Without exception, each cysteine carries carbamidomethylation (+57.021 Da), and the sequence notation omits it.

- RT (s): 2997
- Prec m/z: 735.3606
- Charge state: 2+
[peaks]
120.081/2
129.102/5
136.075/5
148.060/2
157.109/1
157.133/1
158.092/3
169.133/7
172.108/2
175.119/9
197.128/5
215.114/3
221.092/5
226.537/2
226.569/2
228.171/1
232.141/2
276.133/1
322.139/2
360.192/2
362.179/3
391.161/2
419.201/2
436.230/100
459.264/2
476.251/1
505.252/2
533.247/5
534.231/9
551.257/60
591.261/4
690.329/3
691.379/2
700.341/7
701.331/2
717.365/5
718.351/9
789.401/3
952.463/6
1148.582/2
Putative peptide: YGTPVYVVKEDAE (very likely, 90%)
Error: -1.3 ppm
Share of listed intensity explained: 11%
Bonds covered: 7 of 12
Protein match: Uncharacterized protein involved in the oxidation of intracellular sulfur (Ferpe_0828, H9UBQ1)
Residues: 75-87
Neutral mass: 1468.707 Da
Peptide ends: one end was not made by the enzyme
Annotated peaks:
y1 148.060
y5 591.261
y6 690.329
y7 789.401
y8 952.463
y10 1148.582
b2 221.092
b3 322.139
immonium Y 136.075

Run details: The sample derives from Fervidobacterium pennivorans DSM 9078. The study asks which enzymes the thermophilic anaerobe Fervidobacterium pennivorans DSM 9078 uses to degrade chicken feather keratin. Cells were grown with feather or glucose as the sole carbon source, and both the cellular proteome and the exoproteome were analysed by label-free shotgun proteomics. Conditions of this sample: strain: DSM 9078; genome: CP003260. Peptides were produced with trypsin as the protease. Analysis was carried out on Orbitrap Exploris 480.